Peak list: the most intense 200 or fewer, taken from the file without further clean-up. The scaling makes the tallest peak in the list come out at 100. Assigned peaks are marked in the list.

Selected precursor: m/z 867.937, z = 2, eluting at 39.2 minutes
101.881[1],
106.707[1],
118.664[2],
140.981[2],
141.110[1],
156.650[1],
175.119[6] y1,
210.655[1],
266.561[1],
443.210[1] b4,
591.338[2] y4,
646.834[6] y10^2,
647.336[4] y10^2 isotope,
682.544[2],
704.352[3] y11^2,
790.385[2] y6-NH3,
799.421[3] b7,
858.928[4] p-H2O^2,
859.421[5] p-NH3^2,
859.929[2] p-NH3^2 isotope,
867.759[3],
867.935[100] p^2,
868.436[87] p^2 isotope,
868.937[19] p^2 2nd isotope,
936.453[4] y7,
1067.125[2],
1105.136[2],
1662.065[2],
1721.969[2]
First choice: VVEDLKDESEPYRR, 0.90
Modifications: none
Molecular formula: C74H119N21O27
Monoisotopic mass: 1733.8584 Da
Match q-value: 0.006

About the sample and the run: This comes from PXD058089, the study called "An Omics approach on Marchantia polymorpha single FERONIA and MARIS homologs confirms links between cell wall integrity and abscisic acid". Sample species: Marchantia polymorpha. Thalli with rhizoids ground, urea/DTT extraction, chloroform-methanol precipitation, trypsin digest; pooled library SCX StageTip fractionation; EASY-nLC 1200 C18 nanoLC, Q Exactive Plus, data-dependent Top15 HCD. Conditions of this sample: run type: fraction series; material: thallus with rhizoids; pooled conditions: Tak-1, Tak-2, Mpfer-1, Mpmri-1; extract: strong cation exchange fractionation; fraction: SCX fraction 8. Enzyme: trypsin. Which instrument and fragmentation? Q Exactive Plus and HCD.